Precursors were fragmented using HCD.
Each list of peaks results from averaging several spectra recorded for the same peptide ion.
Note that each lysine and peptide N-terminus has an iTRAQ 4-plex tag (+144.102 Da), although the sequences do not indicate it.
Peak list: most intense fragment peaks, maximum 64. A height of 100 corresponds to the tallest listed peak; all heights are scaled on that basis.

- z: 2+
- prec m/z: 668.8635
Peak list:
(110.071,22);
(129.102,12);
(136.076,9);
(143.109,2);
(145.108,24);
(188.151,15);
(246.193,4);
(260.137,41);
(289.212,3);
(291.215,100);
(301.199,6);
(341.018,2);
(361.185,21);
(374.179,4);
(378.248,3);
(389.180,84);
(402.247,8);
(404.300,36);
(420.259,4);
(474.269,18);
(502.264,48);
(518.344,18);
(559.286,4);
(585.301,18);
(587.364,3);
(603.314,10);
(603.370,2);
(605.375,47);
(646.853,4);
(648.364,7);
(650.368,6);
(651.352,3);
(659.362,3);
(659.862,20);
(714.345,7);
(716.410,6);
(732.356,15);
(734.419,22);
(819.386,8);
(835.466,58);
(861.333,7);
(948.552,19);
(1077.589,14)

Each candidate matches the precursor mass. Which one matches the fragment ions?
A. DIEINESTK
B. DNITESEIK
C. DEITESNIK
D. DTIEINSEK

Option C: DEITESNIK. Series b and y, matched ions: 5 for A, 5 for B, 14 for C and 9 for D.

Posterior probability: 99%
Peak labels: 291.215 [y1]; 404.300 [y2]; 518.344 [y3]; 605.375 [y4]; 734.419 [y5]; 835.466 [y6]; 948.552 [y7]; 1077.589 [y8]; 260.137 [b1]; 389.180 [b2]; 502.264 [b3]; 603.314 [b4]; 732.356 [b5]; 819.386 [b6]; 587.364 [y4-18]; 716.410 [y5-18]; 585.301 [b4-18]; 714.345 [b5-18]; 361.185 [a2]; 474.269 [a3]; 659.862 [parent-18^2+]; 145.108 [whole tag]